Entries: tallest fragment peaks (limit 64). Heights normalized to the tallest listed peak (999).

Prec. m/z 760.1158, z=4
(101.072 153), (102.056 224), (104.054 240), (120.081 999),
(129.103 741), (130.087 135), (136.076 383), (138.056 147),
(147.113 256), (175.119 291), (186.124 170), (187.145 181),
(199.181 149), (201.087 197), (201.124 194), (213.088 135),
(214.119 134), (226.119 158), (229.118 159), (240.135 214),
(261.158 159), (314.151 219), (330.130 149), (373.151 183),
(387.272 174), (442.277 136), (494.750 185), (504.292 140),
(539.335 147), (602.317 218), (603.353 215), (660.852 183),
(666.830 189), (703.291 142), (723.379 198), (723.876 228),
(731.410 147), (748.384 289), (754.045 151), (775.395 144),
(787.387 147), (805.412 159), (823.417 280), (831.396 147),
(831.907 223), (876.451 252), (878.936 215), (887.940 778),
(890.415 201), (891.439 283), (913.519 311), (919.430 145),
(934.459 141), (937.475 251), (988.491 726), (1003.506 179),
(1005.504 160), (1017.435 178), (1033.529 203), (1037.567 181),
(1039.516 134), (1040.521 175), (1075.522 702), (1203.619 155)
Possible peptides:
* MNKEAEGEQFVEEALEKSPC(cam)QTDVLR (secure)
Calculated mass: 3036.4169 Da; Cleavages seen: 14 of 25; Protein: Interferon-induced protein with tetratricopeptide repeats 3 (IFIT3, O14879); Species: Homo sapiens; Measured neutral mass: 3036.434 Da
Ion assignments: {"imm F": 120.081, "y15^2": 887.940, "y8": 988.491, "y9": 1075.522, "y1": 175.119, "y7": 891.439, "y14^2": 823.417, "y16^2": 937.475, "imm M": 104.054, "y12^2+i": 723.876, "imm E": 102.056, "y10^2": 602.317, "y5": 603.353, "y15-H2O^2": 878.936, "y12^2": 723.379, "int. EA": 201.087, "int. VE-CO": 201.124, "y11^2": 666.830, "y8^2": 494.750, "b9": 1017.435, "y3": 387.272, "int. VE": 229.118, "y10": 1203.619, "imm Q": 101.072, "int. EAE": 330.130, "y6": 731.410}

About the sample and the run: This one is from Homo sapiens. Digestion enzyme: trypsin. Peptides were fragmented with HCD.